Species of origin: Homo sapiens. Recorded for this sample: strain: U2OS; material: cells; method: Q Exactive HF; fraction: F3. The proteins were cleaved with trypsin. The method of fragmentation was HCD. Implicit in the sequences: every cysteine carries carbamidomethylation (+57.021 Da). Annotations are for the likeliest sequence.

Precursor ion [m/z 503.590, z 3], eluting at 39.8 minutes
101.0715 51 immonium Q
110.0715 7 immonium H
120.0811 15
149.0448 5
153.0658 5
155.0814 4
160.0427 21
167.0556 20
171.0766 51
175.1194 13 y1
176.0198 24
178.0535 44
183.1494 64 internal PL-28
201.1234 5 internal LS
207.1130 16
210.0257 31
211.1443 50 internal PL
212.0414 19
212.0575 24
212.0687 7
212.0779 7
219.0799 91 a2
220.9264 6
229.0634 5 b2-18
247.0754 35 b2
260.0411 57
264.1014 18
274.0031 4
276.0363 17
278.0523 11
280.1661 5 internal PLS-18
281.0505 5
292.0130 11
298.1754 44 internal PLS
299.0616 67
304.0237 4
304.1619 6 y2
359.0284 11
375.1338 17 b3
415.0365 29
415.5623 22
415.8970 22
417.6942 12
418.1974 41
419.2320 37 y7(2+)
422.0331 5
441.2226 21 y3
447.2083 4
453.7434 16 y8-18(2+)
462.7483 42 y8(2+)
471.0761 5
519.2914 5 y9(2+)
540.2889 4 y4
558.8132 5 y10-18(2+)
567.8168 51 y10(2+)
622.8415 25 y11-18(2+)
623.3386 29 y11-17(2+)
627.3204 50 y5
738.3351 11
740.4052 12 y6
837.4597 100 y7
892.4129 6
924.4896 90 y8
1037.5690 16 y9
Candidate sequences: {"DMQPLSPISVHER": "99%"}
Chemical formula: C64H105N19O21S | Residues whose order the peaks leave open: D1-M2